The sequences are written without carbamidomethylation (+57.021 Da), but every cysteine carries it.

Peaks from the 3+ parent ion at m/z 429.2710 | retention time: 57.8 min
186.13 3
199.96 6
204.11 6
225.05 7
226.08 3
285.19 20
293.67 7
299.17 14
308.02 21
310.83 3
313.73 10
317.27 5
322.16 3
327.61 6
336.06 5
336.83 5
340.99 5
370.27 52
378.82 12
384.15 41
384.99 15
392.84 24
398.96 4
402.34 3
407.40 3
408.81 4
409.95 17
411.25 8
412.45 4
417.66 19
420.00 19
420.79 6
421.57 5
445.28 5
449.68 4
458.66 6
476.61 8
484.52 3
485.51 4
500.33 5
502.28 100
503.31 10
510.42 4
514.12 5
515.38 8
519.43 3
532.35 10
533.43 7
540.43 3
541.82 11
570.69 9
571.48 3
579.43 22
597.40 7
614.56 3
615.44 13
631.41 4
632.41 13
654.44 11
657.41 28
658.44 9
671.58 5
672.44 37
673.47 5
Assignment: KKLPFGIGQIGK
Certainty: high, 99%
Modified residues: none
Calculated monoisotopic mass: 1284.7918 Da
Precursor mass error: -0.5 ppm
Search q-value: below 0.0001
Taxon: Staphylococcus aureus
Measured neutral mass: 1284.791 Da
Residues whose order the peaks leave open: P4-F5, G11-K12
Assignments: 204.11 is y2 | 308.02 is b5^2 or y6^2 | 317.27 is y3 | 370.27 is b3 | 384.15 is b7-H2O^2 or b7-NH3^2 | 392.84 is b7^2 | 445.28 is y4 | 502.28 is y5 | 503.31 is y5 13C | 515.38 is y10^2 | 541.82 is b10^2 | 579.43 is y11^2 | 614.56 is b5 | 615.44 is y6 | 671.58 is b6 | 672.44 is y7 | 673.47 is y7 13C

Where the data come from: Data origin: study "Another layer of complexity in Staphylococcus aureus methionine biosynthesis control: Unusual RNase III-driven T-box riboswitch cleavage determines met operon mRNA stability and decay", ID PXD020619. The sample comes from Staphylococcus aureus subsp. aureus str. Newman. The digesting enzyme was trypsin. The data were collected using CID fragmentation. Fragments were measured at unit resolution, so match them within 0.5 m/z.